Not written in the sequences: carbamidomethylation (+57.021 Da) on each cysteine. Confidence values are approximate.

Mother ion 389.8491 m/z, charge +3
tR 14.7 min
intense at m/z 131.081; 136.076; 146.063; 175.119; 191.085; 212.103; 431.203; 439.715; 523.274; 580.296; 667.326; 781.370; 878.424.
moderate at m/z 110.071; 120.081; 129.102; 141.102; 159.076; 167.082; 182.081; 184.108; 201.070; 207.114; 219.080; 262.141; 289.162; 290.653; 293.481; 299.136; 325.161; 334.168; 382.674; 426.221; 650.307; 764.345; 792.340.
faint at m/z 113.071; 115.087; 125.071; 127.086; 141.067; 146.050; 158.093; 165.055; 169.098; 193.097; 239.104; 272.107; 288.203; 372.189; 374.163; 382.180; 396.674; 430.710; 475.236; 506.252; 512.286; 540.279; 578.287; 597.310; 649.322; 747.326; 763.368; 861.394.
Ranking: {"MSAPNSGPHNR": "99%"}
Mods: none | Theoretical neutral mass: 1166.5251 Da | Backbone bonds with an ion: 9 of 10 | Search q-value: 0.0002 | Species: Homo sapiens | Neutral mass: 1166.525 Da | Peptide ends: one end was not made by the enzyme
Peak assignments: y1 175.119; y2 289.162; y3 426.221; y4 523.274; y4 2+ 262.141; y5 580.296; y5 2+ 290.653; y6 667.326; y6 2+ 334.168; y7 781.370; y8 878.424; y8 2+ 439.715; y8 3+ 293.481; y9 2+ 475.236; b2 219.080; y1-NH3 158.093; y4-NH3 506.252; y6-H2O 649.322; y6-NH3 650.307; y6-H2O 2+ 325.161; y7-NH3 764.345; y7-H2O 2+ 382.180; y7-NH3 2+ 382.674; y8-NH3 861.394; y8-H2O 2+ 430.710; y8-NH3 2+ 431.203; b2-H2O 201.070; b3-H2O 272.107; a2 191.085; int SA-CO 131.081; int SA-H2O 141.067; int AP-CO 141.102; int SA 159.076; int AP 169.098; int PN-CO 184.108; int PN 212.103; int PNS 299.136; immonium H 110.071

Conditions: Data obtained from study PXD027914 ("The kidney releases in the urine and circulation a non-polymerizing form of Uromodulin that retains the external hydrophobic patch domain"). Species of origin: Homo sapiens. Recorded for this sample: material: urine; method: Orbitrap Exploris 480, FAIMS 3 compensation voltages, 180 min gradient. Enzymatic digestion was performed using trypsin. The fragments were produced by HCD.